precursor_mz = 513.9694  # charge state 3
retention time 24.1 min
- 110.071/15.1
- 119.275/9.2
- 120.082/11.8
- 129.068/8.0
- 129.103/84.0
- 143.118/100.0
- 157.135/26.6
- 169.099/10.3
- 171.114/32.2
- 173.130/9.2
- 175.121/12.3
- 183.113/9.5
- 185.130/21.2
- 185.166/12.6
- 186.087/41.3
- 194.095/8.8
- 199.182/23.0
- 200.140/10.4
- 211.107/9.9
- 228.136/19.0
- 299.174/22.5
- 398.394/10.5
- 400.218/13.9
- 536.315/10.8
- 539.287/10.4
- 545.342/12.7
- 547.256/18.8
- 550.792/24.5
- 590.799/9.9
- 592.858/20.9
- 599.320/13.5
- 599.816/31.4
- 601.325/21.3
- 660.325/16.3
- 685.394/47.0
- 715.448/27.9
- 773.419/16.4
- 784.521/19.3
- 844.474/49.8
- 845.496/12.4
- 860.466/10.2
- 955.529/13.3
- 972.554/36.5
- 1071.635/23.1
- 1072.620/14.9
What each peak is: 545.342 -> y(4) | 715.448 -> y(6) +GL | 972.554 -> y(8) +QE | 1071.635 -> y(9) +V | 536.315 -> y(9)++ | 592.858 -> y(10)++ +L | 685.394 -> y(12)++ +GQ | 171.114 -> b(2) +AV | 228.136 -> b(3) +G | 129.103 -> y(1)-H2O | 955.529 -> y(8)-NH3 | 143.118 -> a(2) | 200.140 -> a(3) | 186.087 -> GQ internal | 299.174 -> GQL internal
Possible identities:
* AVGQLVQEGLLERK, confident
Mods: none
Theoretical neutral mass: 1538.8780 Da
Error: +5.4 ppm
Share of listed intensity explained: 51%
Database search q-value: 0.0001
Observed mass: 1538.886 Da
Order not shown by the fragments: A1-V2, Q7-E8, G9-L10, L11-K14

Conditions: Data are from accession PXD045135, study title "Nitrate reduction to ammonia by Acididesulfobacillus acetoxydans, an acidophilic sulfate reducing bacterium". The analysed material came from Acididesulfobacillus acetoxydans. Experimental condition: strain: DSM 29876; material: cells; medium: anoxic basal medium with glycerol and yeast extract; time: mid-exponential phase; treatment: sulfate as electron acceptor (20 mM sulfate). The peptides come from proteins digested with trypsin. Recorded with HCD fragmentation (instrument: Orbitrap Exploris 480).